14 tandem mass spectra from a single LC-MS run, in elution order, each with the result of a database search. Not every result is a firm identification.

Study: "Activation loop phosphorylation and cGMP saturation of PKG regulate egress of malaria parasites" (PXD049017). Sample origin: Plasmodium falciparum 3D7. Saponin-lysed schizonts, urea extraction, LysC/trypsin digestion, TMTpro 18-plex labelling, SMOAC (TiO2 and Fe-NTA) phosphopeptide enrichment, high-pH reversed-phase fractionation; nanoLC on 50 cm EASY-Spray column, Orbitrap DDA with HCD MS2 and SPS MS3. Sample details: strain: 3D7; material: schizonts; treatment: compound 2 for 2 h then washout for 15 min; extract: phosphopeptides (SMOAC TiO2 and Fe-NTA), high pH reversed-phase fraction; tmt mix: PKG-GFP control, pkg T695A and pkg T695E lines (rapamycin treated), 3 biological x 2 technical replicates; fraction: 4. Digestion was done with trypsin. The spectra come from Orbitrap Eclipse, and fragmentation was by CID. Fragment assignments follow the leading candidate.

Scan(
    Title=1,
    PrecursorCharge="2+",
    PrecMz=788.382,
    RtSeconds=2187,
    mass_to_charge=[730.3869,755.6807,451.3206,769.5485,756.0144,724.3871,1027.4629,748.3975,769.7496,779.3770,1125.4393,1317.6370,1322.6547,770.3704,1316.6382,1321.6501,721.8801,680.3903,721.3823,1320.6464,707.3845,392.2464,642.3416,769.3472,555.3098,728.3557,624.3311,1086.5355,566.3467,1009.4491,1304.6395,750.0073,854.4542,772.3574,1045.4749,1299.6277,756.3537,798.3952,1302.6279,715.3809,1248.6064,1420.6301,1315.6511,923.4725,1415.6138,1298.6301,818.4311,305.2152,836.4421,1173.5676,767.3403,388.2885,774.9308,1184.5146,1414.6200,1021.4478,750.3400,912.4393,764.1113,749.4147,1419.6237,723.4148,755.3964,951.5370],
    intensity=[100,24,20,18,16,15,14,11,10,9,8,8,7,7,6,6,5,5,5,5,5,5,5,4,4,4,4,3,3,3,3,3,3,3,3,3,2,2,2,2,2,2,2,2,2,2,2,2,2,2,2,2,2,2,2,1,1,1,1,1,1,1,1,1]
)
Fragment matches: {"y1": 451.3206, "y2": 566.3467, "y3": 680.3903, "y6": 1021.4478, "y7": 1184.5146, "b1": 392.2464, "b2": 555.3098, "b3": 642.3416, "b7": 1125.4393, "y4-H3PO4": 749.4147, "y5-H3PO4": 836.4421, "y6-H3PO4": 923.4725, "y7-H3PO4": 1086.5355, "b3-H2O": 624.3311, "b5-H3PO4": 798.3952, "b6-H3PO4": 912.4393, "b7-H3PO4": 1027.4629, "prec-H2O 2+": 779.3770, "cleaved tag": 305.2152}
Sequence: (tmtpro)-SYSSS(ph)NDK(tmtpro) (moderate, 75%); (tmtpro)-SYSS(ph)SNDK(tmtpro) (very weak, 20%)
Observed mass: 1574.749 Da

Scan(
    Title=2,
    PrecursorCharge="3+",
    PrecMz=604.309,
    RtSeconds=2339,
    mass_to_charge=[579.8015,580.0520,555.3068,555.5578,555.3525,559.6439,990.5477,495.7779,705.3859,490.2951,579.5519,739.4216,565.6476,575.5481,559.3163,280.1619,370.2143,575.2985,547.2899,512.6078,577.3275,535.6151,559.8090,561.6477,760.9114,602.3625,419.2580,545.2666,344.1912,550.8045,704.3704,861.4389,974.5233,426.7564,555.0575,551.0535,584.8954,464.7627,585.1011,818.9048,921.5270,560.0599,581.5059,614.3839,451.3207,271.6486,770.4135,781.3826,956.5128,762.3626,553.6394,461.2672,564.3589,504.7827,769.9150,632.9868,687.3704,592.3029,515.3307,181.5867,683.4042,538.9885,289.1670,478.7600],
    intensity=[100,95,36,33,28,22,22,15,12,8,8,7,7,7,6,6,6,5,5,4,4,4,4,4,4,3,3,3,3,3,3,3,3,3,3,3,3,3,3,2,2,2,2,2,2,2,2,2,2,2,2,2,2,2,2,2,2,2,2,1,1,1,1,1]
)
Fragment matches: {"y4": 515.3307, "y5": 602.3625, "y6": 739.4216, "y6 2+": 370.2143, "y7 2+": 426.7564, "b1": 419.2580, "b2": 490.2951, "b3": 577.3275, "b4": 705.3859, "b11 2+": 762.3626, "b12 2+": 818.9048, "y8-H3PO4": 921.5270, "y8-H3PO4 2+": 461.2672, "y9-H3PO4 2+": 504.7827, "b3-H2O": 559.3163, "b4-H2O": 687.3704, "b6-H3PO4": 861.4389, "b7-H3PO4": 974.5233, "b12-H3PO4 2+": 769.9150, "b12-H3PO4 2+ iso1": 770.4135}
Sequence: (tmtpro)-NASQSS(ph)LHSNIIR (strong, 85%)
Modifications: a TMTpro tag on the N-terminus and phosphorylation on S6
Elemental formula: C66[13C]7H125N22[15N]2O27P
Intensity explained: 14%
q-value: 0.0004
Observed mass: 1809.905 Da
Residues whose order the peaks leave open: S5-S6, N10-I11

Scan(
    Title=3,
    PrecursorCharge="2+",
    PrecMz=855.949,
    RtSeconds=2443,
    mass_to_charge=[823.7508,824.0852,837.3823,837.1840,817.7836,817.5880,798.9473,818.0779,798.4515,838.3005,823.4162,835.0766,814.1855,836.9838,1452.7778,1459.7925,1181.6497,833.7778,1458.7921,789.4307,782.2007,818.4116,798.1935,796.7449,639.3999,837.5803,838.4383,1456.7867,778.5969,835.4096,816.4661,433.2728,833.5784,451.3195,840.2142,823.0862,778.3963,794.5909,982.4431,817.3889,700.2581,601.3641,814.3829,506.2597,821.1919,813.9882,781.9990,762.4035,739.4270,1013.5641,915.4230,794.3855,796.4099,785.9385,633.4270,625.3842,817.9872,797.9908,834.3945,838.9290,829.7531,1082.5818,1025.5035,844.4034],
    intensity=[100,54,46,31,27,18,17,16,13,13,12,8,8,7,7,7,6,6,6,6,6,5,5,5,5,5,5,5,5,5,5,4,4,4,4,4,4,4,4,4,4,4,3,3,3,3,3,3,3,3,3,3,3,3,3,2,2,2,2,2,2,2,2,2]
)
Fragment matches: {"y1": 451.3195, "y3": 625.3842, "y4": 739.4270, "b1": 433.2728, "b3-H3PO4": 601.3641}
Sequence: (tmtpro)-QVS(ph)SSVNSSK(tmtpro) (weak, 50%); (tmtpro)-QVSS(ph)SVNSSK(tmtpro) (very weak, 20%); (tmtpro)-QVSSS(ph)VNSSK(tmtpro) (very weak, 15%)
Observed mass: 1709.883 Da

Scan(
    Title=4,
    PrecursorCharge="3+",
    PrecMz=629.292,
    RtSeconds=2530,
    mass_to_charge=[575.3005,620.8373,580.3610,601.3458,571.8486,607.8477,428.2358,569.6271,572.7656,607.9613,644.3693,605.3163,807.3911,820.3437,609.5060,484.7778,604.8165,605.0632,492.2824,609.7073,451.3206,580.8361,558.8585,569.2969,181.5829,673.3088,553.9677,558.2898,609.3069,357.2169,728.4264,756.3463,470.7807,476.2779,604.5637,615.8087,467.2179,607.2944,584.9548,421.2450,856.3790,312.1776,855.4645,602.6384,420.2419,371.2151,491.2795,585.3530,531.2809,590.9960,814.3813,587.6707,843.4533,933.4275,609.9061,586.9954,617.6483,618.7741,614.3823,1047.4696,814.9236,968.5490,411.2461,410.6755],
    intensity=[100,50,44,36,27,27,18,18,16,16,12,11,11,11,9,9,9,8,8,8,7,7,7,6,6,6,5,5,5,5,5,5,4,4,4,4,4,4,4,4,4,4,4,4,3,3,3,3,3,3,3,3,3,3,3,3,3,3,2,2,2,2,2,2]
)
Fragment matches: {"y2": 312.1776, "y3": 411.2461, "y5": 673.3088, "y6": 820.3437, "y6 2+": 410.6755, "y7": 933.4275, "y7 2+": 467.2179, "y8": 1047.4696, "y9 2+": 572.7656, "b2": 476.2779, "b12 2+": 856.3790, "y5-CH4SO": 609.3069, "y6-CH4SO": 756.3463, "b4-H3PO4": 644.3693, "b6-H3PO4": 855.4645, "b7-H3PO4": 968.5490, "b12-H3PO4 2+": 807.3911, "prec-CH4SO 3+": 607.9613}
Sequence: (tmtpro)-GNVS(ph)PNIM(ox)DM(ox)VHR (strong, 90%)
Modifications: a TMTpro tag on the N-terminus, phosphorylation on S4, oxidation on M8 and oxidation on M10
Elemental formula: C68[13C]7H126N21[15N]2O27PS2
Intensity explained: 18%
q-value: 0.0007
Observed mass: 1884.854 Da
Residues whose order the peaks leave open: G1-N2, V3-S4, D9-M10

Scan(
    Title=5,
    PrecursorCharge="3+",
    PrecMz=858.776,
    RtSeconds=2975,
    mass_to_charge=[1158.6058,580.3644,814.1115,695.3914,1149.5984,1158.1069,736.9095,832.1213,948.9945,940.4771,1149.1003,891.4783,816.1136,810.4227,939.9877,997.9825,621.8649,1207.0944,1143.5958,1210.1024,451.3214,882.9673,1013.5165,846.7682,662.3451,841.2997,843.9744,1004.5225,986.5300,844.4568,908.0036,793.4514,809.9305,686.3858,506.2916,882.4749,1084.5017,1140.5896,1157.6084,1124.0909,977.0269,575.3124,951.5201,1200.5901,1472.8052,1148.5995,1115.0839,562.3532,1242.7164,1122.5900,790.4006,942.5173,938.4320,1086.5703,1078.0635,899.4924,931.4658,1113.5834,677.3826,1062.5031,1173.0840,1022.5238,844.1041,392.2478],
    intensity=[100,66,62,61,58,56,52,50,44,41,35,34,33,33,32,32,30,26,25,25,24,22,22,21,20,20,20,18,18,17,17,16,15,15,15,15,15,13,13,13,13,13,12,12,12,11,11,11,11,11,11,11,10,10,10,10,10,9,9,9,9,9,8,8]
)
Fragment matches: {"y1": 451.3214, "y2": 580.3644, "y3": 695.3914, "y4": 810.4227, "y5": 1242.7164, "y5 2+": 621.8649, "y6 2+": 686.3858, "y7": 1472.8052, "y7 2+": 736.9095, "y8 2+": 793.4514, "y9 2+": 843.9744, "y10 2+": 908.0036, "y11 2+": 951.5201, "b1": 392.2478, "b2": 506.2916, "b11 2+": 940.4771, "b12 2+": 997.9825, "b13 2+": 1062.5031, "y2-H2O": 562.3532, "y3-H2O": 677.3826, "y10-NH3 2+": 899.4924, "y11-H2O 2+": 942.5173, "b3-H3PO4": 575.3124, "b4-H3PO4": 662.3451, "b5-H3PO4": 790.4006, "b7-H2O": 1084.5017, "b11-H3PO4 2+": 891.4783, "b11-H2O 2+": 931.4658, "b12-H3PO4 2+": 948.9945, "b13-H3PO4 2+": 1013.5165}
Sequence: (tmtpro)-SNS(ph)SQTITEK(tmtpro)DDEK(tmtpro) (weak, 60%); (tmtpro)-SNSS(ph)QTITEK(tmtpro)DDEK(tmtpro) (weak, 40%)
Observed mass: 2573.306 Da

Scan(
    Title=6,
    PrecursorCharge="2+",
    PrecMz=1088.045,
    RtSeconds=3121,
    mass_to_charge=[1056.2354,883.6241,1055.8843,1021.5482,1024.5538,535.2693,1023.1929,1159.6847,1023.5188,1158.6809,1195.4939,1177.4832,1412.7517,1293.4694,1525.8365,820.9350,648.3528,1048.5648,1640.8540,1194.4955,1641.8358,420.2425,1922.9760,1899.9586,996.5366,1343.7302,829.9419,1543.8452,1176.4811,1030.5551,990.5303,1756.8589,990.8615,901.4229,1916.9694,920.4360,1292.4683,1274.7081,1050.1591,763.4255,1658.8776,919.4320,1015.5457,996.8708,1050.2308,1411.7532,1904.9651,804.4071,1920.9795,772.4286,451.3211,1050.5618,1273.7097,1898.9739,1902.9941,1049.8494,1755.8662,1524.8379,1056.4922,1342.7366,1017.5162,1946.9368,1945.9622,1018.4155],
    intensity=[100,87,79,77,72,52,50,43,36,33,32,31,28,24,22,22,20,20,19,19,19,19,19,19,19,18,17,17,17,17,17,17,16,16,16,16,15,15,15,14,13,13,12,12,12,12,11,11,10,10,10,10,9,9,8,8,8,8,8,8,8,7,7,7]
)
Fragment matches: {"y1": 451.3211, "y2": 883.6241, "y4": 1158.6809, "y5": 1273.7097, "y9": 1755.8662, "b1": 420.2425, "b2": 535.2693, "b3": 648.3528, "b8": 1292.4683, "y6-H3PO4": 1342.7366, "b5-H3PO4": 804.4071, "b6-H3PO4": 919.4320, "b8-H3PO4": 1194.4955, "y4 iso1": 1159.6847, "b8 iso1": 1293.4694, "y9 iso1": 1756.8589}
Sequence: (tmtpro)-DDLSS(ph)DC(cam)DK(tmtpro)K(tmtpro) (moderate, 80%); (tmtpro)-DDLS(ph)SDC(cam)DK(tmtpro)K(tmtpro) (very weak, 20%)
Observed mass: 2174.075 Da

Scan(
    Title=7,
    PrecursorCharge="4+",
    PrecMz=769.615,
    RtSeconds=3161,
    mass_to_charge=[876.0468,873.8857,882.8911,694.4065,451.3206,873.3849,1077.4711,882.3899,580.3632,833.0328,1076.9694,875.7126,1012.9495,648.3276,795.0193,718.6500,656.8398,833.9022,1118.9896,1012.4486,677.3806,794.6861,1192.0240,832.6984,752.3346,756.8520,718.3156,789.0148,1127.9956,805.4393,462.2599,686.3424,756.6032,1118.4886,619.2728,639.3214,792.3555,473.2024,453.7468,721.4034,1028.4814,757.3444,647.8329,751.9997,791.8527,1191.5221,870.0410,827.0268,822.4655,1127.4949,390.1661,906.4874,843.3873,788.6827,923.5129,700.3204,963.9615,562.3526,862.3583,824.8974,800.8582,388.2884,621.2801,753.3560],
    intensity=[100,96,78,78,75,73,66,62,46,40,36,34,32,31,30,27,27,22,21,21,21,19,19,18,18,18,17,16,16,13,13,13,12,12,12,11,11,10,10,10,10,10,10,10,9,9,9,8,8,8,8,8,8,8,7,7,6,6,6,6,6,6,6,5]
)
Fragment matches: {"y1": 451.3206, "y2": 580.3632, "y3": 694.4065, "y4": 822.4655, "y5": 923.5129, "y5 2+": 462.2599, "y8 2+": 656.8398, "b3": 686.3424, "b8 2+": 700.3204, "b9 2+": 757.3444, "b10 2+": 800.8582, "b11 2+": 882.3899, "b13 2+": 1012.4486, "b14 2+": 1076.9694, "b14 3+": 718.3156, "b15 2+": 1127.4949, "b15 3+": 751.9997, "b16 2+": 1191.5221, "b16 3+": 794.6861, "b17 3+": 832.6984, "b18 3+": 875.7126, "y2-H2O": 562.3526, "y3-NH3": 677.3806, "y4-NH3": 805.4393, "y5-NH3": 906.4874, "y5-NH3 2+": 453.7468, "y8-H2O 2+": 647.8329, "y8-NH3 2+": 648.3276, "b10-H2O 2+": 791.8527, "b11-H2O 2+": 873.3849, "b15-H2O 2+": 1118.4886, "b15-NH3 2+": 1118.9896, "internal-PYE": 390.1661, "internal-ETQN": 473.2024, "internal-PYETQ": 619.2728, "b14 3+ iso1": 718.6500, "b15 3+ iso1": 752.3346, "b10-H2O 2+ iso1": 792.3555, "b16 3+ iso1": 795.0193, "b17 3+ iso1": 833.0328, "b11-H2O 2+ iso1": 873.8857, "b18 3+ iso1": 876.0468, "b11 2+ iso1": 882.8911, "b13 2+ iso1": 1012.9495, "b14 2+ iso1": 1077.4711, "b15 2+ iso1": 1127.9956, "b16 2+ iso1": 1192.0240}
Sequence: (tmtpro)-HEDVRSY(ph)QNSYPYETQNEK(tmtpro) (very strong, 98%)
Modifications: a TMTpro tag on the N-terminus, phosphorylation on Y7 and a TMTpro tag on K19
Elemental formula: C118[13C]14H198N31[15N]4O47P
Intensity explained: 89%
Observed mass: 3074.431 Da
Residues whose order the peaks leave open: H1-D3, V4-Q8, P12-Y13

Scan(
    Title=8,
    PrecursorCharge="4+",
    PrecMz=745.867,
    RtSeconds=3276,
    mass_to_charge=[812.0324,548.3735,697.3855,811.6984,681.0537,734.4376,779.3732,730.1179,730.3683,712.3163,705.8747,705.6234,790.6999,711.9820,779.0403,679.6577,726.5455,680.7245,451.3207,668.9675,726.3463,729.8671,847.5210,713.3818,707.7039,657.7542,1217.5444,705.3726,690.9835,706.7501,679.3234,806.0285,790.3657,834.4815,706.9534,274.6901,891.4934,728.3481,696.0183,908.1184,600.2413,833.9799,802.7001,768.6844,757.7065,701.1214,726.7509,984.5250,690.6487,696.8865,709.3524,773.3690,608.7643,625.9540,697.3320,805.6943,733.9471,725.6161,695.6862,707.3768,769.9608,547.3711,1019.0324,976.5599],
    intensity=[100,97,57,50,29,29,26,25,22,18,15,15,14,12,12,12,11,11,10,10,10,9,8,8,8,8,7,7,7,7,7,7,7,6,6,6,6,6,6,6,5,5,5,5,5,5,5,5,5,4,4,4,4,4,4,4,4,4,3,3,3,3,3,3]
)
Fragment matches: {"y1": 451.3207, "y2": 548.3735, "y2 2+": 274.6901, "y4": 734.4376, "y5": 847.5210, "y6": 976.5599, "y9 2+": 833.9799, "y10 2+": 891.4934, "y12 2+": 984.5250, "b3": 709.3524, "b7 2+": 600.2413, "b8 2+": 657.7542, "b10 3+": 625.9540, "b11 3+": 668.9675, "b12 3+": 711.9820, "b14 3+": 768.6844, "b15 3+": 811.6984, "y13-H3PO4 2+": 1019.0324, "b8-H3PO4 2+": 608.7643, "prec-CH4SO 4+": 729.8671, "b12 3+ iso1": 712.3163, "prec-CH4SO 4+ iso1": 730.1179, "prec-CH4SO 4+ iso2": 730.3683, "b15 3+ iso1": 812.0324, "y9 2+ iso1": 834.4815}
Sequence: (tmtpro)-EQM(ox)HS(ph)GEDEK(tmtpro)EELGEPK(tmtpro) (very strong, 99%)
Modifications: a TMTpro tag on the N-terminus, oxidation on M3, phosphorylation on S5, a TMTpro tag on K10 and a TMTpro tag on K17
Elemental formula: C104[13C]21H202N25[15N]6O47PS
Intensity explained: 56%
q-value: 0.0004
Observed mass: 2979.439 Da
Residues whose order the peaks leave open: E1-M3, H4-S5, G6-E7, E9-K10

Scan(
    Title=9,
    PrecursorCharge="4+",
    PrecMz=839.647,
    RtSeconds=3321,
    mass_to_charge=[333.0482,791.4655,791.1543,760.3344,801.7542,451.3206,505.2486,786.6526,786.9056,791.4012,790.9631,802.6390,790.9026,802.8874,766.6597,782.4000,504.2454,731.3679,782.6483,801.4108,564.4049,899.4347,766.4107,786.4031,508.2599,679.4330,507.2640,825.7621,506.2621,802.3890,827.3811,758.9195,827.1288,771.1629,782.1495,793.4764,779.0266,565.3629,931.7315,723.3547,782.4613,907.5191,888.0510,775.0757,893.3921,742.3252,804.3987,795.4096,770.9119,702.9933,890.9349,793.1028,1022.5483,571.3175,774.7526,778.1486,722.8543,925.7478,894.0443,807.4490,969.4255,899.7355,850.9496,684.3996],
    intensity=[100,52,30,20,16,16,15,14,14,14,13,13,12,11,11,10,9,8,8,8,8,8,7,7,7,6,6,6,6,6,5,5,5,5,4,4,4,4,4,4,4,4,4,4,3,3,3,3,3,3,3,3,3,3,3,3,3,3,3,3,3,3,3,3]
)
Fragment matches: {"y1": 451.3206, "y2": 564.4049, "y3": 679.4330, "y4": 793.4764, "y5": 907.5191, "b2": 571.3175, "b3": 684.3996, "b12 3+": 702.9933, "b8-H3PO4 2+": 758.9195, "b10-H3PO4 2+": 899.4347}
Sequence: (tmtpro)-EHIS(ph)SDK(tmtpro)ENS(ph)PNNNNNNDLK(tmtpro) (weak, 45%); (tmtpro)-EHISS(ph)DK(tmtpro)ENS(ph)PNNNNNNDLK(tmtpro) (weak, 40%)
Observed mass: 3354.559 Da

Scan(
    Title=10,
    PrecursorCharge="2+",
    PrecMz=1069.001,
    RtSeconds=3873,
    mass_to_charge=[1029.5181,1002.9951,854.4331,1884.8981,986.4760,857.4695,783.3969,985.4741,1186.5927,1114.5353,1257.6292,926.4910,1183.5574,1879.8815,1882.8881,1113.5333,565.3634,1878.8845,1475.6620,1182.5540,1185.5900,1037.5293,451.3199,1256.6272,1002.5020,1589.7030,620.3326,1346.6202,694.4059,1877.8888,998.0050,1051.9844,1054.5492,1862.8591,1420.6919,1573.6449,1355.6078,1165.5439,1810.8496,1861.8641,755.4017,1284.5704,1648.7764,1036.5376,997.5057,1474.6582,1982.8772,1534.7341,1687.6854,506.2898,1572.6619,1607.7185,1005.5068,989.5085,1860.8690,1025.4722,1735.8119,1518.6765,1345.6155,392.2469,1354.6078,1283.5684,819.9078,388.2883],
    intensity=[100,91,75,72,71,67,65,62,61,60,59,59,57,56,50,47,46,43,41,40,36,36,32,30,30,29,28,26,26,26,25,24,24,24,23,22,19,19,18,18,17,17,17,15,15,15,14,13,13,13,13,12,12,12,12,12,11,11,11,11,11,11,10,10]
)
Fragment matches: {"y1": 451.3199, "y2": 565.3634, "y3": 694.4059, "y4": 857.4695, "y7": 1283.5684, "y8": 1354.6078, "b1": 392.2469, "b2": 506.2898, "b3": 620.3326, "b4": 783.3969, "b5": 854.4331, "b6": 985.4741, "b7": 1113.5333, "y5-H3PO4": 926.4910, "y6-H3PO4": 1054.5492, "y7-H3PO4": 1185.5900, "y8-H3PO4": 1256.6272, "b8-H3PO4": 1182.5540, "b9-H3PO4": 1345.6155, "b10-H3PO4": 1474.6582, "a4": 755.4017, "b6 iso1": 986.4760, "b7 iso1": 1114.5353, "b8-H3PO4 iso1": 1183.5574}
Sequence: (tmtpro)-SNNYAMQS(ph)YENK(tmtpro) (very strong, 99%)
Modifications: a TMTpro tag on the N-terminus, phosphorylation on S8 and a TMTpro tag on K12
Elemental formula: C76[13C]14H140N19[15N]4O32PS
Intensity explained: 45%
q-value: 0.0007
Observed mass: 2135.987 Da
Residues whose order the peaks leave open: none

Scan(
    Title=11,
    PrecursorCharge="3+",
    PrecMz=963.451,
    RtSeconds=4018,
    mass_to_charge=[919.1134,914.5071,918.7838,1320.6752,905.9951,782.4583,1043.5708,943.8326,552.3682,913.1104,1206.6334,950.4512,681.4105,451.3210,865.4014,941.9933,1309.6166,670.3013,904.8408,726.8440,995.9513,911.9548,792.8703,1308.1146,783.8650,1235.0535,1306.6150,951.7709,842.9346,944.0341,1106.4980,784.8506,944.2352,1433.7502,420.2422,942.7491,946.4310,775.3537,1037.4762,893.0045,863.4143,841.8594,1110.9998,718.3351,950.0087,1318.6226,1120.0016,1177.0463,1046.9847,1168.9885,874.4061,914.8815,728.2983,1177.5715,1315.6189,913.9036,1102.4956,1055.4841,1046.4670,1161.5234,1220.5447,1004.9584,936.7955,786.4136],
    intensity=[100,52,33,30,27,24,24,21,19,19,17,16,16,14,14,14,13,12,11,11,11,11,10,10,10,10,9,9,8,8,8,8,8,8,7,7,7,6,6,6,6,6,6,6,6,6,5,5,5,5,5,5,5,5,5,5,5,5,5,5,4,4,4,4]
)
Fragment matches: {"y1": 451.3210, "y2": 552.3682, "y3": 681.4105, "y4": 782.4583, "y6": 1043.5708, "y7": 1206.6334, "y8": 1320.6752, "y9": 1433.7502, "y11 2+": 842.9346, "y18 2+": 1235.0535, "b1": 420.2422, "b5": 863.4143, "b6": 950.4512, "b7": 1037.4762, "b10 2+": 728.2983, "b12 2+": 841.8594, "b17 2+": 1168.9885, "b8-H3PO4": 1106.4980, "b9-H3PO4": 1220.5447, "b12-H3PO4 2+": 792.8703, "b13-H3PO4 2+": 874.4061, "b13-NH3 2+": 914.8815, "b15-H3PO4 2+": 1004.9584, "b16-H3PO4 2+": 1055.4841, "b17-H3PO4 2+": 1120.0016}
Sequence: (tmtpro)-DTNNNSSS(ph)NHLNYNFTETK(tmtpro) (moderate, 80%); (tmtpro)-DTNNNSS(ph)SNHLNYNFTETK(tmtpro) (very weak, 15%)
Observed mass: 2887.331 Da

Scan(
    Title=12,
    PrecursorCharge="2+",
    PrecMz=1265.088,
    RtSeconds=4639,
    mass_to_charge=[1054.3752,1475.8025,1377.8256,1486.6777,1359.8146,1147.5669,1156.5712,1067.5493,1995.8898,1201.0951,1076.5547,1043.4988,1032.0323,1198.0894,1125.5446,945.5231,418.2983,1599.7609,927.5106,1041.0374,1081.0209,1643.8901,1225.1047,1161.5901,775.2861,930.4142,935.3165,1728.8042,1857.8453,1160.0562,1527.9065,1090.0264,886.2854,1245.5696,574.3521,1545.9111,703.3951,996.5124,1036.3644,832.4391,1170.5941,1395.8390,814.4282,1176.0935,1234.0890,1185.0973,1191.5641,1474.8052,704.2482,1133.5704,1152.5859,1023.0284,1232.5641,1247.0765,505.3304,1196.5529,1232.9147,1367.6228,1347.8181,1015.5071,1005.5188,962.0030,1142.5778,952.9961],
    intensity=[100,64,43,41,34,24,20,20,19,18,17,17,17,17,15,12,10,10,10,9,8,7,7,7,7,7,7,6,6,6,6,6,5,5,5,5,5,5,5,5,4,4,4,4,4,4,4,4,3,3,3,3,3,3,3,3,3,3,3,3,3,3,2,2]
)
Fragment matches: {"y8": 886.2854, "y10": 1054.3752, "y11": 1486.6777, "y12": 1599.7609, "y13": 1728.8042, "y14": 1857.8453, "b1": 418.2983, "b2": 505.3304, "b5": 930.4142, "b6": 1043.4988, "b7": 1475.8025, "b9": 1643.8901, "b14 2+": 1090.0264, "b15 2+": 1125.5446, "y10-H2O": 1036.3644, "b3-H3PO4": 574.3521, "b4-H3PO4": 703.3951, "b5-H3PO4": 832.4391, "b6-H3PO4": 945.5231, "b7-H3PO4": 1377.8256, "b9-H3PO4": 1545.9111, "b12-H3PO4 2+": 962.0030, "b13-H3PO4 2+": 1005.5188, "b14-H3PO4 2+": 1041.0374, "b14-H2O 2+": 1081.0209, "b15-H3PO4 2+": 1076.5547, "b16-H3PO4 2+": 1156.5712, "b16-H2O 2+": 1196.5529, "a6": 1015.5071}
Sequence: (tmtpro)-LSS(ph)EEIK(tmtpro)PAGC(cam)C(cam)SAAC(cam)T (strong, 95%)
Modifications: a TMTpro tag on the N-terminus, phosphorylation on S3, a TMTpro tag on K7, carbamidomethylation on C11, carbamidomethylation on C12 and carbamidomethylation on C16
Elemental formula: C88[13C]14H172N23[15N]4O38PS3
Intensity explained: 62%
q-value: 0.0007
Observed mass: 2528.161 Da
Residues whose order the peaks leave open: P8-A9, G10-A14, C16-T17

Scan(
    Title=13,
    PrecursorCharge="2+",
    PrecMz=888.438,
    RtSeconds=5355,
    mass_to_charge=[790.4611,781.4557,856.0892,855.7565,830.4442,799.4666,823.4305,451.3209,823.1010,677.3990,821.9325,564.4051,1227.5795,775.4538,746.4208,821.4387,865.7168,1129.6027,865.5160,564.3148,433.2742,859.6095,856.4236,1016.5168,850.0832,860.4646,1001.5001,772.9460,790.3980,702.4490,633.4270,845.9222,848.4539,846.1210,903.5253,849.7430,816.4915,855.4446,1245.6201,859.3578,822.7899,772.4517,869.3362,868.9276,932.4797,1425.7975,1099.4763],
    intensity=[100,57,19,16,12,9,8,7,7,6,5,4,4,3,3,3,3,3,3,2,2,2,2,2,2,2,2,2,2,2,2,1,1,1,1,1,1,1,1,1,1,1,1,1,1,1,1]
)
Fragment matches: {"y1": 451.3209, "y2": 564.4051, "y5": 932.4797, "y6": 1099.4763, "b1": 433.2742, "b2": 564.3148, "b3": 677.3990, "y3-H3PO4": 633.4270, "y6-H3PO4": 1001.5001, "y8-H3PO4": 1245.6201, "b4-H3PO4": 746.4208, "b5-H3PO4": 860.4646, "b8-H3PO4": 1227.5795}
Sequence: (tmtpro)-QMLS(ph)NSS(ph)LK(tmtpro) (moderate, 65%); (tmtpro)-QMLS(ph)NS(ph)SLK(tmtpro) (very weak, 25%)
Observed mass: 1774.861 Da

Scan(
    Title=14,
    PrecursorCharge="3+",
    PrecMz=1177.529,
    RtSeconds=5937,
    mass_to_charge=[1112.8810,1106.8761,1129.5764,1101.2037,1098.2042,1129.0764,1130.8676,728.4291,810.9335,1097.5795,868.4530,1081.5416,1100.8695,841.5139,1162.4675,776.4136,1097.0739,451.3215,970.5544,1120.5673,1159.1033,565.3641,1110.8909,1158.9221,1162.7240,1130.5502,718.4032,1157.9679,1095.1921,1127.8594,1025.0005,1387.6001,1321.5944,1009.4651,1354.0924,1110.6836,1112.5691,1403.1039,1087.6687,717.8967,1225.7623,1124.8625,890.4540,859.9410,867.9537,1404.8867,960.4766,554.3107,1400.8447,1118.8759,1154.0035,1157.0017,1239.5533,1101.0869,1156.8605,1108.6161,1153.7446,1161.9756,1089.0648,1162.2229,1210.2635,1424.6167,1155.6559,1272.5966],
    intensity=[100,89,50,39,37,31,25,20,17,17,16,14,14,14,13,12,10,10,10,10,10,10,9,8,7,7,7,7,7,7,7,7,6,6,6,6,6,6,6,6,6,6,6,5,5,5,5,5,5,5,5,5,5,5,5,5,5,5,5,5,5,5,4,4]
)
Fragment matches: {"y1": 451.3215, "y2": 565.3641, "y3": 728.4291, "y4": 841.5139, "y5": 970.5544, "y6 2+": 554.3107, "y9 2+": 717.8967, "y11 2+": 810.9335, "y12 2+": 867.9537, "y14-NH3 2+": 960.4766, "y15-NH3 2+": 1025.0005, "y16-NH3 2+": 1081.5416, "y9 2+ iso1": 718.4032}
Sequence: (tmtpro)-INENNT(ph)S(ph)DIESDNGEVEVHEIYNK(tmtpro) (very weak, 35%); (tmtpro)-INENNTS(ph)DIES(ph)DNGEVEVHEIYNK(tmtpro) (very weak, 30%); (tmtpro)-INENNT(ph)SDIES(ph)DNGEVEVHEIYNK(tmtpro) (very weak, 25%)
Observed mass: 3529.565 Da